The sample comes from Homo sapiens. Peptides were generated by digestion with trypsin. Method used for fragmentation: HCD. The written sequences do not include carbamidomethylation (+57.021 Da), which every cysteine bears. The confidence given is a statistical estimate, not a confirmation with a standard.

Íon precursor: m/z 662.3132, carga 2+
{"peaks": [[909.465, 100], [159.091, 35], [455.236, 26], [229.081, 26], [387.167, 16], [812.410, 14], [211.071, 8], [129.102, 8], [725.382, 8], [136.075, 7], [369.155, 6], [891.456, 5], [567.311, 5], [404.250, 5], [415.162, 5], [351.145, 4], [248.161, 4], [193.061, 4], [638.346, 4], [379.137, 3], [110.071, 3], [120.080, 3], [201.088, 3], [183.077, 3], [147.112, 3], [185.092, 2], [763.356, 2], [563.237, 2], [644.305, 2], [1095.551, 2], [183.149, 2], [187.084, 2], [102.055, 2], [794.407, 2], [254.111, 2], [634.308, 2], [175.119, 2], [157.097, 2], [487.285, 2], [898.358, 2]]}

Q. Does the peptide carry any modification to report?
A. Yes, this peptide carries acetylation on the N-terminus.

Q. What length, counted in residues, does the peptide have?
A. Its length is 12 residues.

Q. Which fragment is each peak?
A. y1+ = 147.11 | y2+ = 248.16 | y4+ = 404.25 | y5+ = 567.31 | y6+ = 638.35 | y7+ = 725.38 | y8+ = 812.41 | y9+ = 909.47 | y9++ = 455.24 | y10+ = 1095.55 | b2+ = 229.08 | b3+ = 415.16 | y1-H2O+ = 129.10 | y8-H2O+ = 794.41 | y9-H2O+ = 891.46 | b2-H2O+ = 211.07 | a2+ = 201.09 | a3+ = 387.17 | internal GV = 157.10 | internal PS = 185.09 | imm. E = 102.06 | imm. Y = 136.08 | imm. W = 159.09

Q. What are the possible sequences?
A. [Acetyl]-EGWPSSAYGVTK
Chance of being right: 99%
Runners-up: none

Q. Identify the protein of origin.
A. Carbonyl reductase [NADPH] 1 (CBR1, P16152), residues 187 to 198.

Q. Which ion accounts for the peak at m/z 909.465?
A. That's y9+ at m/z 909.465, in other words the last 9 residues (PSSAYGVTK), charge 1+.

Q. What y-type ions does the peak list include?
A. y1, y2, y4, y5, y6, y7, y8, y9 and y10.

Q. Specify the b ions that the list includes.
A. b2 and b3.